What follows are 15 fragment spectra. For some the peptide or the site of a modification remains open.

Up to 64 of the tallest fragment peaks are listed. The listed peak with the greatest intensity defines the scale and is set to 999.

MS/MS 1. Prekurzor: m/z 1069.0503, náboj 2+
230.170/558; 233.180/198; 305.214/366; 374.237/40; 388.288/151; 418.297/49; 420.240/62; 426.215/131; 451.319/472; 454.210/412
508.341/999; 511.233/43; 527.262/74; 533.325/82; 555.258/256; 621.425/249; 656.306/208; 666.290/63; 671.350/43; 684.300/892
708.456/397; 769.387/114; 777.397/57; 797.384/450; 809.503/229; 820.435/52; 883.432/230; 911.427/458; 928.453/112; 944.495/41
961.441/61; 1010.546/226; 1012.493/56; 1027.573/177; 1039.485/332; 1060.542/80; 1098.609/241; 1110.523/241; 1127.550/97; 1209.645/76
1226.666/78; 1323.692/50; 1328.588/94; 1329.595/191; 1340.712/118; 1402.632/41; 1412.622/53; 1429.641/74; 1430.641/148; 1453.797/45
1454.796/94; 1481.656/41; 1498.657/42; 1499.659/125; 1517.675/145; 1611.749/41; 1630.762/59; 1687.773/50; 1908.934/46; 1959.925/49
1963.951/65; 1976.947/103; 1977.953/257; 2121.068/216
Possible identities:
1) [+304.2071]-C[+45.9877]TELNQAW[+31.9898]TSLGK[+304.2071] (40%)
Fragment ions: 508.34: y2, 684.30: b3, 451.32: y1, 911.43: b5, 797.38: b4, 454.21: b1, 708.46: y4, 305.21: cleaved tag, 1039.49: b6, 555.26: b2, 621.43: y3, 1098.61: y7, 1110.52: b7, 883.43: a5, 809.50: y5, 1010.55: y6-NH3, 656.31: a3, 1027.57: y6, 426.22: a1, 1340.71: y9, 769.39: a4, 1328.59: b8, 1060.54: p-NH3++, 1226.67: y8, 1209.65: y8-NH3, 527.26: a2, 1429.64: b9, 666.29: b3-H2O, 1412.62: b9-NH3, 1323.69: y9-NH3, 1453.80: y10, 1498.66: b10-H2O, 1611.75: b11-H2O

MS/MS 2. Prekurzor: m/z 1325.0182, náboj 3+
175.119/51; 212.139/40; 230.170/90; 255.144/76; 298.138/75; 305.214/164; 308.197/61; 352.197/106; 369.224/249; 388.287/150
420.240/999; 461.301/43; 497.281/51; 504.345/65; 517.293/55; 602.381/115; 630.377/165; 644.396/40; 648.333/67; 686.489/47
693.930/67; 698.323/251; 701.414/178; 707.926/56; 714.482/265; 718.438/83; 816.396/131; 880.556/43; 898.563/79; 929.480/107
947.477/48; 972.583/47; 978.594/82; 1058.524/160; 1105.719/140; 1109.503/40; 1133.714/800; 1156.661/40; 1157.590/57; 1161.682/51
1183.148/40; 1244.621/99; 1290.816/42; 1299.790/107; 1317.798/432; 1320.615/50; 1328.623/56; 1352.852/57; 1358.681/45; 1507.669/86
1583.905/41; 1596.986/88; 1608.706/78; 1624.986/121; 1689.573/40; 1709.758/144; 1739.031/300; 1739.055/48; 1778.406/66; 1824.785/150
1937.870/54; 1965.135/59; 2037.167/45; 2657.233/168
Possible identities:
1) [+304.2071]-DPIAK[+304.2071]PSPPINPEAIDTTC[+45.9877]NSVELTW[+31.9898]QPPR (40%)
Fragment ions: 420.24: b1, 1133.71: b5, 1317.80: b7, 1739.03: b11, 714.48: internal PIAK[+304.2071], 698.32: y5-NH3, 369.22: y3, 701.41: b4, 630.38: b3, 305.21: cleaved tag, 1058.52: y8, 1824.79: y15, 1709.76: y14, 1105.72: a5, 816.40: y6, 1624.99: b10, 602.38: a3, 1299.79: b7-H2O, 929.48: y7, 352.20: y3-NH3, 1244.62: y10, 1596.99: a10, 1507.67: y12, 898.56: internal PIAK[+304.2071]PS, 1608.71: y13, 255.14: y2-NH3, 298.14: internal PEA, 648.33: internal PPINPE, 504.35: internal AK[+304.2071], 308.20: internal PPI, 1965.14: b13, 1157.59: y9, 707.93: b8++, 1328.62: y23++, 517.29: b2, 1937.87: y16, 175.12: y1, 497.28: y4

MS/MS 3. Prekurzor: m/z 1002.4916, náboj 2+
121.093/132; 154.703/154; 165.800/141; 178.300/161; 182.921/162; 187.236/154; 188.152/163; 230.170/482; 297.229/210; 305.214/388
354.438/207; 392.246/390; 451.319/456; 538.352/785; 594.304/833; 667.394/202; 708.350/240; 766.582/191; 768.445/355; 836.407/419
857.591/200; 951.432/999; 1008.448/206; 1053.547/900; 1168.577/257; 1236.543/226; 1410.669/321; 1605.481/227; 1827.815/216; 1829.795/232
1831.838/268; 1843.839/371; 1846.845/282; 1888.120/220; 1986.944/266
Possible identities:
1) (tmtpro)-SSDNQN(deam)GGGNTESK(tmtpro) (99%)
Precursor mass error: -0.1 ppm
Bonds covered: 10 of 13
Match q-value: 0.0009
Fragment ions: 951.43: b6, 1053.55: y8, 594.30: b3, 538.35: y2, 451.32: y1, 836.41: b5, 392.25: b1, 305.21: cleaved tag, 768.45: y4, 1410.67: y11, 1168.58: y9, 708.35: b4, 1236.54: b10, 1008.45: b7, 667.39: y3

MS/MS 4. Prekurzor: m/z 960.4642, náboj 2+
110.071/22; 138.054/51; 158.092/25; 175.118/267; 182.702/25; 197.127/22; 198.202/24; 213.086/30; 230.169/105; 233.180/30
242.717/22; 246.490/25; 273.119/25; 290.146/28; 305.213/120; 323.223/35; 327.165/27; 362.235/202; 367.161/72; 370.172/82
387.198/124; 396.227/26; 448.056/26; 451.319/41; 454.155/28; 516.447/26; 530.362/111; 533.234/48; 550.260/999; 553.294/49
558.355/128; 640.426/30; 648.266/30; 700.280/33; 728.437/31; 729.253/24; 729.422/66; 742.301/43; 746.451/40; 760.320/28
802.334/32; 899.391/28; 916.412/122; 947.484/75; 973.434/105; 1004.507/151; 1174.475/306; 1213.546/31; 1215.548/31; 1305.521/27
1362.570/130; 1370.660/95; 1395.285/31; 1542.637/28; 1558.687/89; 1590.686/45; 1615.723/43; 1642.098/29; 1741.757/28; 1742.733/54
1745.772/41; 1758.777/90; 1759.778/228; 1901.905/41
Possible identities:
1) (tmtpro)-GPVGNW(diox)GPPGDYPDR (90%)
Precursor mass error: +0.2 ppm
Bonds covered: 9 of 14
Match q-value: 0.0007
Fragment ions: 550.26: y4, 1174.48: y10-NH3, 175.12: y1, 362.24: b1, 1004.51: b7, 1362.57: y12, 558.36: b3, 387.20: y3, 916.41: y8, 305.21: cleaved tag, 530.36: a3, 973.43: y9, 1370.66: b11, 1558.69: y14, 370.17: y3-NH3, 947.48: b6, 367.16: internal PPGD, 729.42: b5, 533.23: y4-NH3, 802.33: y7-NH3, 648.27: y5-NH3, 213.09: internal PD, 899.39: y8-NH3, 290.15: y2, 273.12: y2-NH3, 158.09: y1-NH3, 197.13: internal PV

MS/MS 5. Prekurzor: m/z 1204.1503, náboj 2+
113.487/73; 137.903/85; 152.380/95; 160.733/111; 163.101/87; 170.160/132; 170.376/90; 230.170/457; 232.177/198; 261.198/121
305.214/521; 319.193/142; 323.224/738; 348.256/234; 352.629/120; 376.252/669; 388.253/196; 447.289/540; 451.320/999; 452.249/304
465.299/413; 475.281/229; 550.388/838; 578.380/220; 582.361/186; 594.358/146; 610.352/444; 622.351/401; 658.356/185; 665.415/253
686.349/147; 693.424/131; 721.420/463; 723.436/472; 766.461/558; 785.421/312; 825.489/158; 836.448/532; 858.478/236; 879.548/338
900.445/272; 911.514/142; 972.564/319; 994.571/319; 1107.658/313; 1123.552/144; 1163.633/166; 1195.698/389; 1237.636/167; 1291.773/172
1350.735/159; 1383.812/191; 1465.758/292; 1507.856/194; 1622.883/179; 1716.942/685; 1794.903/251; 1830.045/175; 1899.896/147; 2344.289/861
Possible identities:
1) (tmtpro)-M(ox)SFVN(deam)SEAILDITDVK(tmtpro) (90%)
Precursor mass error: +0.5 ppm
Bonds covered: 12 of 15
Fragment ions: 451.32: y1, 550.39: y2, 766.46: y4, 836.45: b5-CH4SO, 305.21: cleaved tag, 721.42: b4-CH4SO, 622.35: b3-CH4SO, 879.55: y5, 994.57: y6, 1107.66: y7, 785.42: b4, 452.25: b1, 900.45: b5, 665.42: y3, 475.28: b2-CH4SO, 1507.86: y11, 658.36: a3, 1622.88: y12, 1291.77: y9, 686.35: b3, 1123.55: b8-CH4SO

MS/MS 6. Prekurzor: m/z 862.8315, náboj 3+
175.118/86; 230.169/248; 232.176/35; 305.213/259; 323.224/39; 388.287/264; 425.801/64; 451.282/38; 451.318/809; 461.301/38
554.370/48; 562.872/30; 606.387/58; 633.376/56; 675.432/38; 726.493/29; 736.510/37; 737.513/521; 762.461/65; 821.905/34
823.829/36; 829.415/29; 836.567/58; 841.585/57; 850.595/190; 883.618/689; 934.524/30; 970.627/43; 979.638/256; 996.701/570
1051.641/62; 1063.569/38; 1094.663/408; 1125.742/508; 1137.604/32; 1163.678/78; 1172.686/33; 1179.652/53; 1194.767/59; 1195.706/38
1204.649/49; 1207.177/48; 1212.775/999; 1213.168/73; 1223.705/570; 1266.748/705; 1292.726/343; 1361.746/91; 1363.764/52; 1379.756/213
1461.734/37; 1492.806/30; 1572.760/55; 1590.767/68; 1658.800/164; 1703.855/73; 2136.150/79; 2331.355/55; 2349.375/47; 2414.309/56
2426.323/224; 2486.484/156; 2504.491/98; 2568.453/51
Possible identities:
1) [+304.2071]-K[+304.2071]LEDEC[+47.9847]SELK[+304.2071]K[+304.2071] (40%)
Fragment ions: 1212.78: y5, 451.32: y1, 883.62: y2, 996.70: y3, 1223.71: b5, 737.51: b1, 1125.74: y4, 1094.66: b4, 305.21: cleaved tag, 979.64: b3, 850.60: b2, 2136.15: b10, 1703.86: b9, 1590.77: b8, 762.46: internal SELK[+304.2071], 425.80: b2++, 1194.77: y5-H2O, 1572.76: b8-H2O, 1363.76: y6, 554.37: y4-H2O++, 1195.71: a5, 675.43: internal ELK[+304.2071], 1461.73: b7, 1492.81: y7

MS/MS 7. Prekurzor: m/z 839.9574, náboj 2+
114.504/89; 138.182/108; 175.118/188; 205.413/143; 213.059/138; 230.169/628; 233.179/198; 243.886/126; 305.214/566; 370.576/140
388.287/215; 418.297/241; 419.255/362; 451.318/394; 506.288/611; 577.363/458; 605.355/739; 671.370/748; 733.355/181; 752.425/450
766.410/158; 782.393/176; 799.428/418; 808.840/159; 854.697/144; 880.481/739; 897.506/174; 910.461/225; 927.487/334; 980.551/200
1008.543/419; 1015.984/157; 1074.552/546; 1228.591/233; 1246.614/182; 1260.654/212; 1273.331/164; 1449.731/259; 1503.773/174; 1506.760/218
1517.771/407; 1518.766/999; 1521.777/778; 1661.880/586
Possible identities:
1) (tmtpro)-NSVFQQGM(diox)K(tmtpro) (90%)
Precursor mass error: -0.2 ppm
Bonds covered: 7 of 8
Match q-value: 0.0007
Fragment ions: 671.37: y3, 880.48: b5, 605.36: b3, 506.29: b2, 305.21: cleaved tag, 1074.55: y6, 577.36: a3, 752.43: b4, 1008.54: b6, 799.43: y4, 451.32: y1, 419.26: b1, 927.49: y5, 1228.59: b8, 910.46: y5-NH3, 1260.65: y8, 980.55: a6

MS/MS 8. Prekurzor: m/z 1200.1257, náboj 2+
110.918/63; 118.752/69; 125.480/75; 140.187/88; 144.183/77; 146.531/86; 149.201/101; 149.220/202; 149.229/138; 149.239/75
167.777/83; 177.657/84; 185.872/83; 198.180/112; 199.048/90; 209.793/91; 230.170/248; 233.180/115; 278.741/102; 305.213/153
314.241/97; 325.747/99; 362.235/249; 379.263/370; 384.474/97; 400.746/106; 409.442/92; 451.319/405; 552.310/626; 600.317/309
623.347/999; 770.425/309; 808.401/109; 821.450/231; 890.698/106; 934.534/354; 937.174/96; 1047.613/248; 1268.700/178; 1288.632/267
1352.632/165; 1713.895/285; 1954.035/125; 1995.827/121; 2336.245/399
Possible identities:
1) [+304.2071]-GW[+3.9949]APTLIGYSM[+15.9949]QGLC[+45.9877]K[+304.2071] (40%)
Fragment ions: 623.35: b3, 552.31: b2, 451.32: y1, 934.53: b6, 770.43: y4, 600.32: y2, 1288.63: y9-CH4SO, 362.24: b1, 1047.61: b7, 821.45: b5, 1352.63: y9, 305.21: cleaved tag

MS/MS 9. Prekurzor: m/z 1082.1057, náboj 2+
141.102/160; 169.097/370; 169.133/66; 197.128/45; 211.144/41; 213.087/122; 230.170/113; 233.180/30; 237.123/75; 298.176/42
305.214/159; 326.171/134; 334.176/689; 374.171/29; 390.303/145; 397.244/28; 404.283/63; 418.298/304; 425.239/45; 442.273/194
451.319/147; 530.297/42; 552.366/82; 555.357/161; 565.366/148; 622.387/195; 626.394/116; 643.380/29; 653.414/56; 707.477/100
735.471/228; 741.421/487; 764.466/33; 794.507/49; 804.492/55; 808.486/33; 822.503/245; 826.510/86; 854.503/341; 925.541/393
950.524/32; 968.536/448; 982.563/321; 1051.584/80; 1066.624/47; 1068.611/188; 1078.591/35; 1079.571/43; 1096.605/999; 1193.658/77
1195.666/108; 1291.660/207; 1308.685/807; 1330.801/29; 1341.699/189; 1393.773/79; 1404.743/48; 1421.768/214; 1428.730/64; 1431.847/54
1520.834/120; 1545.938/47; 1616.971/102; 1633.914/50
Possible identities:
1) (tmtpro)-LFGLSPFEPW(diox)TTK(tmtpro) (90%)
Precursor mass error: +2.8 ppm
Bonds covered: 10 of 12
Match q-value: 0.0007
Fragment ions: 968.54: y5, 418.30: b1, 822.50: b5, 735.47: b4, 622.39: b3, 1341.70: y8, 305.21: cleaved tag, 565.37: b2, 451.32: y1, 390.30: a1, 1195.67: b8, 707.48: a4, 552.37: y2, 1428.73: y9, 653.41: y3, 804.49: b5-H2O, 794.51: a5, 1066.62: b7, 1079.57: y6-H2O, 298.18: internal LSP, 950.52: y5-H2O, 374.17: internal PFE

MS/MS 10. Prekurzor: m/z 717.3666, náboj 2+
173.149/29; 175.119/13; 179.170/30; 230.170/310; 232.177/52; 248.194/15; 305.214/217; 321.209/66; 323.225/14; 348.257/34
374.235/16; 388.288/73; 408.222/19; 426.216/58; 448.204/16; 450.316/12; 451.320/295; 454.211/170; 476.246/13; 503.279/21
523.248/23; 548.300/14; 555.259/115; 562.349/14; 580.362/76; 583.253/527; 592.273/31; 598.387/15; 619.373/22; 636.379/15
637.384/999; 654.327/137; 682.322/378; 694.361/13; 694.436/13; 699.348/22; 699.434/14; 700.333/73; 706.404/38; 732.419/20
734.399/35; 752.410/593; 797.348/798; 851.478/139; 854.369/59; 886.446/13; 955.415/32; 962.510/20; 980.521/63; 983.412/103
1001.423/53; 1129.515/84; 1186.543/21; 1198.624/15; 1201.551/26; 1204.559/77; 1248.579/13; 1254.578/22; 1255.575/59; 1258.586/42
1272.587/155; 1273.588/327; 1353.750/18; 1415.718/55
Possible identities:
1) [+304.2071]-C[+45.9877]EVN[+0.9840]GEK[+304.2071] (90%)
Fragment ions: 637.38: y3, 797.35: b4, 752.41: y4, 583.25: b2, 682.32: b3, 451.32: y1, 305.21: cleaved tag, 454.21: b1, 851.48: y5, 654.33: a3, 555.26: a2, 983.41: b6, 580.36: y2, 980.52: y6, 854.37: b5, 426.22: a1, 734.40: y4-H2O, 955.42: a6, 619.37: y3-H2O, 962.51: y6-H2O, 562.35: y2-H2O

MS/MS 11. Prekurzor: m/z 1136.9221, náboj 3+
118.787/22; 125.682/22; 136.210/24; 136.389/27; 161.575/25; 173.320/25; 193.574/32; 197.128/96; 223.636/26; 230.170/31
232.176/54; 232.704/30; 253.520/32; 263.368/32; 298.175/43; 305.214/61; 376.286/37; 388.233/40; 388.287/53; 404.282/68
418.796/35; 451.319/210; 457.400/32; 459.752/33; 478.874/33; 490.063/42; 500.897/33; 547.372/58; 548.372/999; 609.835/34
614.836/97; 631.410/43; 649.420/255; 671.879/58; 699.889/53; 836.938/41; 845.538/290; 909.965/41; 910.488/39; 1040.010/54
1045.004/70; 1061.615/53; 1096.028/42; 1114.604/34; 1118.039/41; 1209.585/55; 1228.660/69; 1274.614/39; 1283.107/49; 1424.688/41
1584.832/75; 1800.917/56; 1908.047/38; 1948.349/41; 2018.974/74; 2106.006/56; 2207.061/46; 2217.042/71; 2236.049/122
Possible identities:
1) [+304.2071]-VK[+304.2071]C[+45.9877]ENLGGESEW[+31.9898]SEISEPVTPK[+304.2071] (40%)
Fragment ions: 548.37: y2, 845.54: y5, 649.42: y3, 451.32: y1, 614.84: b5++, 197.13: internal PV, 1584.83: b9, 2018.97: b12, 2217.04: b14-H2O, 1045.00: b13-NH3++, 1228.66: b5, 404.28: b1, 305.21: cleaved tag, 2106.01: b13, 1800.92: b11, 1209.59: b16-NH3++, 1061.62: y7, 699.89: b7++, 631.41: y3-H2O, 298.18: internal PVT, 1118.04: b14++, 376.29: a1, 418.80: b2++

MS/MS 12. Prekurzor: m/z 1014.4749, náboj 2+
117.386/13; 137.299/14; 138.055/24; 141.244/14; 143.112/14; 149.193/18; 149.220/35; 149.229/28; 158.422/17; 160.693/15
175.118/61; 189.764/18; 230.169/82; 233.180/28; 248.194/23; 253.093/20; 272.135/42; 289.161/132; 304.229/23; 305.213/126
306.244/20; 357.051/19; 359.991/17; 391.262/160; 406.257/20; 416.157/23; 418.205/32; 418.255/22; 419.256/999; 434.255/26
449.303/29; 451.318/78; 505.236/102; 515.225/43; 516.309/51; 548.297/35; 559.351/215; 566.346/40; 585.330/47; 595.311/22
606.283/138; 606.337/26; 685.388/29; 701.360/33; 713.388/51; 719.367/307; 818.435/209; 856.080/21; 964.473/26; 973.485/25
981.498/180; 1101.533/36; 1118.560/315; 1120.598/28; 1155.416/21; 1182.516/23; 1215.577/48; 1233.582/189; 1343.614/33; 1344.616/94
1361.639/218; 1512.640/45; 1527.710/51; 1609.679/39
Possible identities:
1) [+304.2071]-NPC[+45.9877]QDHYVLTSENR via the M+2 peak (90%)
Fragment ions: 419.26: b1, 1118.56: y9, 719.37: y6, 1361.64: y11, 818.44: y7, 1233.58: y10, 981.50: y8, 391.26: a1, 606.28: y5, 289.16: y2, 305.21: cleaved tag, 505.24: y4, 1344.62: y11-NH3, 175.12: y1, 516.31: b2, 1215.58: y10-H2O, 515.23: internal DHYV, 272.14: y2-NH3, 1101.53: y9-NH3, 701.36: y6-H2O, 418.21: y3, 964.47: y8-NH3, 416.16: internal DHY, 253.09: internal DH

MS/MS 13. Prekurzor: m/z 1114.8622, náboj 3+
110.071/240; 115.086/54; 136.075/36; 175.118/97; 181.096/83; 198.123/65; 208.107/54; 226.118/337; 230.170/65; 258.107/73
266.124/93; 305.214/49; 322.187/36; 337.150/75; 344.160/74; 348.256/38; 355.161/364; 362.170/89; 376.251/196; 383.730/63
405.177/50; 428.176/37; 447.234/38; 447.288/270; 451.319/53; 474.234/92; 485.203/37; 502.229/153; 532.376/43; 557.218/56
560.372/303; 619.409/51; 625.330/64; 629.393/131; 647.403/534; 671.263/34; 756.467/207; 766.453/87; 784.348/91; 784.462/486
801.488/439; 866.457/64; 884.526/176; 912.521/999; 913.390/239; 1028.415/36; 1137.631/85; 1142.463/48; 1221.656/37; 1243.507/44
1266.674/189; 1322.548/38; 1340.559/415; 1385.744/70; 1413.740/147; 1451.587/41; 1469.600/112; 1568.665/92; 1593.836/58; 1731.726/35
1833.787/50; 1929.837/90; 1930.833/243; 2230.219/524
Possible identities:
1) [+304.2071]-AALSHQPQEFPTYVEPTNDEIC[+45.9877]EAFR (90%)
Fragment ions: 912.52: b6, 647.40: b4, 784.46: b5, 1340.56: y11, 355.16: internal PQE, 226.12: internal QP, 560.37: b3, 447.29: b2, 110.07: imm(H), 913.39: y7, 756.47: a5, 376.25: b1, 1266.67: b9, 884.53: a6, 502.23: internal PQEF, 1413.74: b10, 629.39: b4-H2O, 1469.60: y12, 175.12: y1, 266.12: internal HQ, 1568.67: y13, 784.35: y6, 1929.84: y16, 362.17: internal PTY, 766.45: b5-H2O, 1137.63: b8, 337.15: internal PQE-H2O, 344.16: internal PTY-H2O, 258.11: internal QE, 1385.74: a10, 198.12: internal QP-CO, 625.33: b9-NH3++, 383.73: b5-H2O++, 1593.84: b12-H2O, 557.22: internal PTNDE, 619.41: a4, 405.18: internal QEF, 305.21: cleaved tag, 1142.46: y9, 1243.51: y10, 532.38: a3, 1451.59: y12-H2O, 348.26: a1, 1322.55: y11-H2O, 428.18: internal PTND, 322.19: y2, 1028.42: y8, 136.08: imm(Y), 1731.73: y14, 671.26: y5

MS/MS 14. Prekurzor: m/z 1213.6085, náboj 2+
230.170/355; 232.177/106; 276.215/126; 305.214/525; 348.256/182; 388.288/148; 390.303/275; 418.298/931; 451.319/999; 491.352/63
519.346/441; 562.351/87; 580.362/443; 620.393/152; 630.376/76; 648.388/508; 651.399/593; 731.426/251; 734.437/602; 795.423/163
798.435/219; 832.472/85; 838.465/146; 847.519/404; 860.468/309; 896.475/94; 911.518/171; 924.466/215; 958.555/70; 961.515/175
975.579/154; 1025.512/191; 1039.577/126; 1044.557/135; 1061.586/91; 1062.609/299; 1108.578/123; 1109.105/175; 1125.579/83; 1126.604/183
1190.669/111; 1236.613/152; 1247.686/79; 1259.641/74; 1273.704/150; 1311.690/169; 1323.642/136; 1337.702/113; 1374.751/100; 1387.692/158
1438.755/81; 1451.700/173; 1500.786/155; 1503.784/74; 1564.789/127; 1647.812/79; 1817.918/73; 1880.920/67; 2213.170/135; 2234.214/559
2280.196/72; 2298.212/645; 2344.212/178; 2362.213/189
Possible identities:
1) (tmtpro)-LTEMETM(diox)QSQLM(ox)AEK(tmtpro) (75%)
2) (tmtpro)-LTEM(diox)ETMQSQLM(ox)AEK(tmtpro) (10%)
3) (tmtpro)-LTEM(ox)ETM(diox)QSQLMAEK(tmtpro) (5%)
Fragment ions (top candidate): 451.32: y1, 418.30: b1, 734.44: y4-CH4SO, 651.40: y3, 305.21: cleaved tag, 648.39: b3, 580.36: y2, 519.35: b2, 847.52: y5-CH4SO, 1062.61: y7-CH4SO, 390.30: a1, 798.44: y4, 1126.60: y7, 911.52: y5, 975.58: y6-CH4SO, 620.39: a3, 1039.58: y6, 1190.67: y8-CH4SO, 562.35: y2-H2O, 630.38: b3-H2O, 491.35: a2

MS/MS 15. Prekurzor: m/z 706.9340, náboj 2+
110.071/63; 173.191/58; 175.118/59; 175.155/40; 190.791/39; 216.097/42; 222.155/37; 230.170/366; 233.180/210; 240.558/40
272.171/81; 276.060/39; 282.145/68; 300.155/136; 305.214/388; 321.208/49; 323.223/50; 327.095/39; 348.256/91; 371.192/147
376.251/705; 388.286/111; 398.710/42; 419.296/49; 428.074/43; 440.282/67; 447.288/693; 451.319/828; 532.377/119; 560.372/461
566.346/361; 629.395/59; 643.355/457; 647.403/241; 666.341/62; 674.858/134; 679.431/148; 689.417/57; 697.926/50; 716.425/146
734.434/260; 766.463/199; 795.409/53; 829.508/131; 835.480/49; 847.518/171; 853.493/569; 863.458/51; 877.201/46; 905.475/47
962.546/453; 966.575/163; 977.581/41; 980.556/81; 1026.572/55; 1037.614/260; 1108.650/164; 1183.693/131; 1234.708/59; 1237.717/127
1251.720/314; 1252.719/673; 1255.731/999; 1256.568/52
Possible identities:
1) (tmtpro)-AALSSLDK(tmtpro) (99%)
Precursor mass error: +0.2 ppm
Bonds covered: 7 of 7
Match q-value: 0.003
Fragment ions: 451.32: y1, 376.25: b1, 447.29: b2, 853.49: y5, 560.37: b3, 962.55: b7, 305.21: cleaved tag, 566.35: y2, 734.43: b5, 1037.61: y7, 647.40: b4, 766.46: y4, 847.52: b6, 966.58: y6, 679.43: y3, 716.43: b5-H2O, 829.51: b6-H2O, 532.38: a3, 348.26: a1, 629.40: b4-H2O, 697.93: p-H2O++, 419.30: a2, 835.48: y5-H2O

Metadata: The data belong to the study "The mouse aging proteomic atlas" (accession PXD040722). Species of origin: Mus musculus. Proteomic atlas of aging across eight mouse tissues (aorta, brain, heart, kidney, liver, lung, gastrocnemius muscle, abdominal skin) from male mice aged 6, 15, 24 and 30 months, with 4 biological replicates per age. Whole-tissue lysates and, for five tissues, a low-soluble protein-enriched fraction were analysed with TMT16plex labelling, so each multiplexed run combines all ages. Digestion protease: trypsin. Instrument = Orbitrap Fusion Lumos.